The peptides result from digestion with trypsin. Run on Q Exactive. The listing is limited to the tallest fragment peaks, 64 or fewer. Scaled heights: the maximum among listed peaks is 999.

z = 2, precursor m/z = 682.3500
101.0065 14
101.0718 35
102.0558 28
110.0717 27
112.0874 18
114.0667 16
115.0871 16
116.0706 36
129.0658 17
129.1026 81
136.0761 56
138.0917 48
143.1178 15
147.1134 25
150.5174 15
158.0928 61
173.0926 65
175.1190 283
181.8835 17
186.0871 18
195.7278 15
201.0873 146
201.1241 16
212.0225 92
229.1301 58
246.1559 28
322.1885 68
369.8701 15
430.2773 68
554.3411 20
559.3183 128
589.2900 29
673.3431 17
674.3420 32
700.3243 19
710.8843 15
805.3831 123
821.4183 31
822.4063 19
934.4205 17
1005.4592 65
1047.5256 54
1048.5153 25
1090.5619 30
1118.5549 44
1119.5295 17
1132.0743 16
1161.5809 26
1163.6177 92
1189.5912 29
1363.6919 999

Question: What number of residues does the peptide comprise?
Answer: 12 amino acid residues.

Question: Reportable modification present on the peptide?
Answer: Negative.

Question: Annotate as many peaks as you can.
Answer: y1 +R (175.12) | y2 +A (246.16) | y4 +AI (430.28) | y5 +E (559.32) | y6 +D (674.34) | y7 +F (821.42) | y10 +VSR (1163.62) | b2 +AE (201.09) | b7 (805.38) | b8 +E (934.42) | b9 +A (1005.46) | b10 +I (1118.55) | b11 +A (1189.59) | y1-NH3 (158.09) | y2-NH3 (229.13) | y9-NH3 (1047.53) | a2 (173.09) | parent-H2O++ (673.34) | parent (1363.69) | immonium E (102.06) | immonium R-NH3 (112.09)

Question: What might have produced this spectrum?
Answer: AEVSRFDEAIAR (99%)